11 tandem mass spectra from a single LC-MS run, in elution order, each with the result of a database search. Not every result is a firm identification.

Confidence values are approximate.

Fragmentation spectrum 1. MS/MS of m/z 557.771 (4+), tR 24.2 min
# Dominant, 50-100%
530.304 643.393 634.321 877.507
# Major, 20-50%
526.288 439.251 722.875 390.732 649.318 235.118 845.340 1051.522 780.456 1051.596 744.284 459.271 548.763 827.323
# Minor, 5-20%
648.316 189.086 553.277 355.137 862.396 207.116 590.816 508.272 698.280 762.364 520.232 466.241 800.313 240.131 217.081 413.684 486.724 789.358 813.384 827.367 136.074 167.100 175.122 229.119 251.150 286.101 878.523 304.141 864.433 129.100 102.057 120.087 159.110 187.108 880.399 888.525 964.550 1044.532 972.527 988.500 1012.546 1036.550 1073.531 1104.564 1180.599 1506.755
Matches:
1. QMEKDETVSESSPHIANIGR: firm
Fragment ions: {"102.057": "Imm-E", "175.122": "y1", "187.108": "internal VS", "251.150": "internal HI", "390.732": "y7 2+", "439.251": "y8 2+", "459.271": "y4", "526.288": "y10 2+", "530.304": "y5", "553.277": "p-H2O 4+", "590.816": "y11 2+", "634.321": "y12 2+", "643.393": "y6", "744.284": "b6-NH3", "780.456": "y7", "845.340": "b7-NH3", "877.507": "y8", "964.550": "y9", "1180.599": "y11"}

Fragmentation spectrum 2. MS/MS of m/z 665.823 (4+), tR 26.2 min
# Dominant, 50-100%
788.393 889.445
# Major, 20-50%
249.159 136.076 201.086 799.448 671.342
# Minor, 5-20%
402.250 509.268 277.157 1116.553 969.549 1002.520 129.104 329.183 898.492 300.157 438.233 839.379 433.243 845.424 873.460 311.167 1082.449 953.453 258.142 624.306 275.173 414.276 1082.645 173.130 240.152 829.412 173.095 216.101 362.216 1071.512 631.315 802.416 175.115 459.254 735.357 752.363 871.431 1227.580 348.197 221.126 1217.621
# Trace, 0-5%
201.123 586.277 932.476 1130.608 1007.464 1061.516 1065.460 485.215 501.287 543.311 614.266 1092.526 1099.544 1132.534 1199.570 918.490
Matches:
1. YLAEVASGDDKKSTIENSQDAYQK: good
Fragment ions: {"129.104": "y1-H2O", "136.076": "Imm-Y", "249.159": "a2", "258.142": "y2-NH3", "275.173": "y2", "277.157": "b2", "300.157": "internal AEV", "348.197": "b3", "438.233": "y3", "509.268": "y4", "624.306": "y5", "752.363": "y6", "839.379": "y7", "845.424": "b16-H2O 2+", "1007.464": "y18 2+", "1065.460": "y9-NH3", "1092.526": "y20 2+", "1132.534": "b11-NH3"}

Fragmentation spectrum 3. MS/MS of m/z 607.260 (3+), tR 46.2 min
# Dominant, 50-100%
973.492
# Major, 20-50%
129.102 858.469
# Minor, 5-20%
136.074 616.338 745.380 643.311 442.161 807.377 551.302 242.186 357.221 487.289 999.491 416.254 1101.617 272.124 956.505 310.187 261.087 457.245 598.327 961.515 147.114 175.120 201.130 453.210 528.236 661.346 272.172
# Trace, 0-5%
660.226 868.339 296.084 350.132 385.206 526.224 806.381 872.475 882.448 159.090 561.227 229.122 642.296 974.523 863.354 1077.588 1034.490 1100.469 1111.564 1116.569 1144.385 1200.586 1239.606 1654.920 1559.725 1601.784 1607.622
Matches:
1. NPDDISNEEYGEFYK: good
Fragment ions: {"129.102": "y1-H2O", "136.074": "Imm-Y", "147.114": "y1", "229.122": "y3 2+", "442.161": "b4", "457.245": "y3", "643.311": "y5", "806.381": "y6", "868.339": "b8-NH3"}

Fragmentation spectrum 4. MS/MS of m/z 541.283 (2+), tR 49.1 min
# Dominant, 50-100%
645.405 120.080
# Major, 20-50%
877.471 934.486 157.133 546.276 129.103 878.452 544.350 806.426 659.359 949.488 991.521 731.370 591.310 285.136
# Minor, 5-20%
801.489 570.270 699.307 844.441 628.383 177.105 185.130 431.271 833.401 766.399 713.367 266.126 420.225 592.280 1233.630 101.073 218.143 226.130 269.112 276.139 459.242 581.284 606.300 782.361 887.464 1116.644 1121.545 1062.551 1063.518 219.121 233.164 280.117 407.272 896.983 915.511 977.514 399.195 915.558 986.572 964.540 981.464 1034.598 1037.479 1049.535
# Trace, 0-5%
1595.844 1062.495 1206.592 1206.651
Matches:
1. GFAFISFHR: good
Fragment ions: {"120.080": "Imm-F", "177.105": "a2", "276.139": "b3", "459.242": "y3", "546.276": "y4", "659.359": "y5", "806.426": "y6", "877.471": "y7"}

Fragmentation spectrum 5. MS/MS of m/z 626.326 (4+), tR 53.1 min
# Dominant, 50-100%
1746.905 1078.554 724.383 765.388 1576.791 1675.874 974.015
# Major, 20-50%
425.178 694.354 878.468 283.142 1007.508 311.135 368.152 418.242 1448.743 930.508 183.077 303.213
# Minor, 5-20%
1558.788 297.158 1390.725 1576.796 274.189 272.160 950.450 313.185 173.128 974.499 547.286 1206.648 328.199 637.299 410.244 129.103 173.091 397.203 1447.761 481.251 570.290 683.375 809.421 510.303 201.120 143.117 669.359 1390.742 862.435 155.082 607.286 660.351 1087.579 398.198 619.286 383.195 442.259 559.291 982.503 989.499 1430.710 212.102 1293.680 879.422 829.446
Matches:
1. EAGAGGLSIAVEGPSKAEIAFEDRK: firm
Fragment ions: {"129.103": "y1-H2O", "155.082": "internal GP", "173.091": "a2", "183.077": "b2-H2O", "272.160": "internal SIA", "303.213": "y2", "311.135": "b4-H2O", "313.185": "internal PSK", "368.152": "b5-H2O", "383.195": "y6 2+", "418.242": "y3", "425.178": "b6-H2O", "547.286": "y4", "559.291": "y15 3+", "694.354": "y5", "724.383": "y13 2+", "765.388": "y6", "809.421": "b10-H2O", "829.446": "y15-H2O 2+", "878.468": "y7", "930.508": "y17 2+", "974.015": "y18 2+", "989.499": "y8-H2O", "1007.508": "y8", "1078.554": "y9", "1087.579": "y21 2+", "1206.648": "y10", "1293.680": "y11", "1390.725": "y12", "1430.710": "y13-NH3", "1447.761": "y13", "1558.788": "y14-H2O", "1576.796": "y14", "1675.874": "y15", "1746.905": "y16"}

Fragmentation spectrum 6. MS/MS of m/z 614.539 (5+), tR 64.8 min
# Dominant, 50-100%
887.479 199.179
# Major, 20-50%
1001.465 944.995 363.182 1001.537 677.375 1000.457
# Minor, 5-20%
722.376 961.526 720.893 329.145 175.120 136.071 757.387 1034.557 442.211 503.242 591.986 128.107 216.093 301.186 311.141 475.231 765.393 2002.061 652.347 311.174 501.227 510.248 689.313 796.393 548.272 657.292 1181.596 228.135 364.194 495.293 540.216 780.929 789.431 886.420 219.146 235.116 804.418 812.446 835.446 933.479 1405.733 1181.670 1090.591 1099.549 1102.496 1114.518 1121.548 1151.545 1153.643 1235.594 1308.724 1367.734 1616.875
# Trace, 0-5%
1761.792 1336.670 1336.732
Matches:
1. LLEAQIATGGIIDPVHSHRVPVEVAYQR: good
Fragment ions: {"175.120": "y1", "199.179": "a2", "228.135": "internal GGI", "329.145": "internal EAQ", "591.986": "y15 3+", "677.375": "y11 2+", "720.893": "y12 2+", "765.393": "y6", "789.431": "y13 2+", "887.479": "y15 2+", "944.995": "y16 2+", "961.526": "y8", "1001.537": "y17 2+", "1336.732": "y11-NH3", "2002.061": "y17"}

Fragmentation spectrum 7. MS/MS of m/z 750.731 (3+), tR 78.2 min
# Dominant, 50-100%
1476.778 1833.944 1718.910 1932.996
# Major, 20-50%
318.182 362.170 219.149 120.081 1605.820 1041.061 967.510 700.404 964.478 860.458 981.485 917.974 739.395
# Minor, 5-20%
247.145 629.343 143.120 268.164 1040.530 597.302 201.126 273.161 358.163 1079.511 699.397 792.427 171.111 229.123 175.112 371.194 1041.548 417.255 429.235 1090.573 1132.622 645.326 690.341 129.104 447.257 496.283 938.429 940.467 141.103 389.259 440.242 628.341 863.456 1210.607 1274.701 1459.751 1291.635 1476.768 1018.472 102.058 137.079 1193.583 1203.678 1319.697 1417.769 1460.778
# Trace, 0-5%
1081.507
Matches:
1. AVFVDLEPAVIDEVRTGTYR: good
Fragment ions: {"120.081": "Imm-F", "143.120": "a2", "171.111": "b2", "219.149": "internal VF-CO", "247.145": "internal VF", "268.164": "internal PAV", "318.182": "b3", "358.163": "internal DLE", "362.170": "internal FVD", "417.255": "b4", "597.302": "y5", "964.478": "y8-NH3", "1040.530": "y18 2+", "1041.548": "b10", "1079.511": "y9-NH3", "1459.751": "y13-NH3", "1476.778": "y13", "1605.820": "y14", "1718.910": "y15", "1833.944": "y16", "1932.996": "y17"}

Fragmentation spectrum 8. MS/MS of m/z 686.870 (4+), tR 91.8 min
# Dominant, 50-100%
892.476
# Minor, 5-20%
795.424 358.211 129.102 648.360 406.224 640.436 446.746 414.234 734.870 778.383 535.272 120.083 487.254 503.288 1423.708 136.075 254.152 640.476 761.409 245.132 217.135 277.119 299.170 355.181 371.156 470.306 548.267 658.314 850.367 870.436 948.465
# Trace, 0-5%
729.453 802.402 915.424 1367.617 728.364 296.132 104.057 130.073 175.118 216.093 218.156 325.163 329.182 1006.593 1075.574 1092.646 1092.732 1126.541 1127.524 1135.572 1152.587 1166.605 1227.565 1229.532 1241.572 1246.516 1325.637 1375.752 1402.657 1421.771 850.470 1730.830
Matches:
1. KVVDYTTAKEFADSLAIPFLETSAK: good
Fragment ions: {"120.083": "Imm-F", "129.102": "y1-H2O", "136.075": "Imm-Y", "277.119": "internal EF", "329.182": "internal AKE", "358.211": "internal IPF", "406.224": "y4", "446.746": "y8 2+", "487.254": "internal PFLE", "503.288": "y9 2+", "535.272": "y5", "648.360": "y6", "734.870": "b13 2+", "778.383": "b14 2+", "795.424": "y7", "870.436": "b16 2+", "892.476": "y8"}

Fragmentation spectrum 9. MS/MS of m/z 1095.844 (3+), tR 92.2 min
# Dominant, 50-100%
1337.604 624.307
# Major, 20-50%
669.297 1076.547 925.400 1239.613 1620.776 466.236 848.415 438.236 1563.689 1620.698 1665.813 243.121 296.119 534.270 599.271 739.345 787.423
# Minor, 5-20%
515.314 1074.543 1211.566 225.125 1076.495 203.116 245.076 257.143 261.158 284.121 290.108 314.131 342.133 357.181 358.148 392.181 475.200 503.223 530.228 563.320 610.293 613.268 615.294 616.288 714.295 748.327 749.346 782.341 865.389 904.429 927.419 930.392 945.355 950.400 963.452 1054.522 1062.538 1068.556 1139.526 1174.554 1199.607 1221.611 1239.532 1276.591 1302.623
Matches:
1. KSDLFQEDLYPDTIGPEPSVEADDWFSGK: good
Fragment ions: {"314.131": "b3-NH3", "392.181": "internal DLY", "438.236": "y4", "599.271": "internal PSVEAD", "624.307": "y5", "669.297": "y12 2+", "739.345": "y6", "782.341": "y14 2+", "848.415": "b7", "925.400": "y8", "963.452": "b8", "1076.547": "b9", "1239.613": "b10", "1337.604": "y12", "1563.689": "y14", "1620.698": "y15", "1665.813": "b14"}

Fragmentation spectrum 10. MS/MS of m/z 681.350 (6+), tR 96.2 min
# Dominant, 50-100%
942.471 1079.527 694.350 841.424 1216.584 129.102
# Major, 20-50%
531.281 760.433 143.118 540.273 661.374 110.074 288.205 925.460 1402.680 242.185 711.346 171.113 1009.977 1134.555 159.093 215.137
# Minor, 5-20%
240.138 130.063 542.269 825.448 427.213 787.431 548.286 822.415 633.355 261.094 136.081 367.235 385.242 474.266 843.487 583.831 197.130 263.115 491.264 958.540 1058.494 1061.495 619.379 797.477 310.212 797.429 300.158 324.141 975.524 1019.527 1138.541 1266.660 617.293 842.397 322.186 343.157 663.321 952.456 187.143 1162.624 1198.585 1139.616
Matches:
1. GILTLKYPIEHGIITNWDDMEKIWHHTFYNELR: good
Fragment ions: {"110.074": "Imm-H", "143.118": "a2", "159.093": "Imm-W", "171.113": "b2", "187.143": "internal LT-CO", "197.130": "internal LT-H2O", "215.137": "internal LT", "242.185": "internal LK", "288.205": "y2", "367.235": "b4-H2O", "385.242": "b4", "531.281": "y4", "540.273": "y8 2+", "633.355": "b11 2+", "694.350": "y5", "822.415": "y12 2+", "841.424": "y6", "942.471": "y7", "952.456": "y14 2+", "1009.977": "y15 2+", "1058.494": "y16-H2O 2+", "1079.527": "y8", "1198.585": "y9-H2O", "1216.584": "y9", "1402.680": "y10"}

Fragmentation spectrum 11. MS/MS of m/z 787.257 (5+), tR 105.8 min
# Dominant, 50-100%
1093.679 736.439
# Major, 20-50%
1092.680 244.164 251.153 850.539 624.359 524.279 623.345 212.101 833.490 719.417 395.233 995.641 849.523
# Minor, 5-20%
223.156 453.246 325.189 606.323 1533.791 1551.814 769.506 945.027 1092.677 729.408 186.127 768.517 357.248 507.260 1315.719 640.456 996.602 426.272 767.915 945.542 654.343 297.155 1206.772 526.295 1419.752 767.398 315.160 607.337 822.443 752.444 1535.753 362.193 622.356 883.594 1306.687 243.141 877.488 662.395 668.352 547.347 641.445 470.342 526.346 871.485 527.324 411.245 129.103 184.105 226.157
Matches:
1. HLELAVRNDEELNKLLGGVTIAQGGVLPNIQAVLLPK: tentative
Fragment ions: {"129.103": "y1-H2O", "223.156": "a2", "226.157": "y2-H2O", "244.164": "y2", "251.153": "b2", "357.248": "y3", "362.193": "b3-H2O", "470.342": "y4", "640.456": "y6", "767.398": "b13 2+", "768.517": "y7", "822.443": "b14-H2O 2+", "995.641": "y9", "1092.677": "y10", "1419.752": "b12", "1533.791": "b13"}

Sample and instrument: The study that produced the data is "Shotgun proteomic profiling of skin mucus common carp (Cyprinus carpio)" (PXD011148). The biological source of the sample is Cyprinus carpio. Experimental condition: material: skin mucus; treatment: Ichthyophthirius multifiliis exposure by cohabitation; time: 1 day post-exposure; group: exposed 1 day. Proteins were proteolysed with trypsin. Data were collected on TripleTOF 5600.